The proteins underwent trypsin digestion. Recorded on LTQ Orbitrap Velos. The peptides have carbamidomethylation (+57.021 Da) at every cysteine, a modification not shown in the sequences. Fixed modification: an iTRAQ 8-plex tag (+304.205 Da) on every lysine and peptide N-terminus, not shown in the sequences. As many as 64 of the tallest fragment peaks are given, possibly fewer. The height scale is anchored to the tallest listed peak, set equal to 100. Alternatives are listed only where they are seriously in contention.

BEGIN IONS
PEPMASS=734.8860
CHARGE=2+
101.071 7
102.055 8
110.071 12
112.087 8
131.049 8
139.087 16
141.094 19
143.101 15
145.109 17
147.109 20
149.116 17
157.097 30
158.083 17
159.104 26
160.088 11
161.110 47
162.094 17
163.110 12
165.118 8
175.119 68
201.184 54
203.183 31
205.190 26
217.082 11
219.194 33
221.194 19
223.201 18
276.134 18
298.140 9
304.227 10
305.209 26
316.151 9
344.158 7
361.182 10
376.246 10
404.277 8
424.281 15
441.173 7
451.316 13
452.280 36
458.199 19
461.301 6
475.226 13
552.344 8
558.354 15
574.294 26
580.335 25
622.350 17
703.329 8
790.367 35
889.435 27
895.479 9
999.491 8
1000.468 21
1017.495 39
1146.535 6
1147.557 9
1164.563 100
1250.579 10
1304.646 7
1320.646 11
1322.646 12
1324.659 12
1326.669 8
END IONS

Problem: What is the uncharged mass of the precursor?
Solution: 1467.757 Da, which is the difference m/z − 1.00728 multiplied by 2.

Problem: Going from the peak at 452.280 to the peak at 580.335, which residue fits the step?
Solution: Spacing 128.055 -> glutamine (Q), residue mass 128.059.

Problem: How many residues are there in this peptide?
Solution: 10 residues in total.

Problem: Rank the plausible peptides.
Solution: FQVSEVNGER
Match confidence: 0.99

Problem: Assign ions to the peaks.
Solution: 101.07 -> imm. Q, 102.06 -> imm. E, 112.09 -> imm. R-NH3, 175.12 -> y1, 298.14 -> internal-VSE-H2O, 316.15 -> internal-VSE, 344.16 -> y3-NH3, 361.18 -> y3, 424.28 -> a1, 452.28 -> b1, 458.20 -> y4-NH3, 475.23 -> y4, 552.34 -> a2, 574.29 -> y5, 580.34 -> b2, 703.33 -> y6, 790.37 -> y7, 889.44 -> y8, 895.48 -> b5, 999.49 -> y9-H2O, 1000.47 -> y9-NH3, 1017.50 -> y9

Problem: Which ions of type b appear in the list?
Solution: b1, b2 and b5.

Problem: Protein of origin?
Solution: Glucose-methanol-choline oxidoreductase N-terminal domain-containing protein (PTTT1_LOCUS27126, A0A8J9SAT9), residues 102 to 111.

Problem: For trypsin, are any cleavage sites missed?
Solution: None.

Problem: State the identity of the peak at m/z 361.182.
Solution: The peak at m/z 361.182 is y3: the last 3 residues (GER), charge 1+.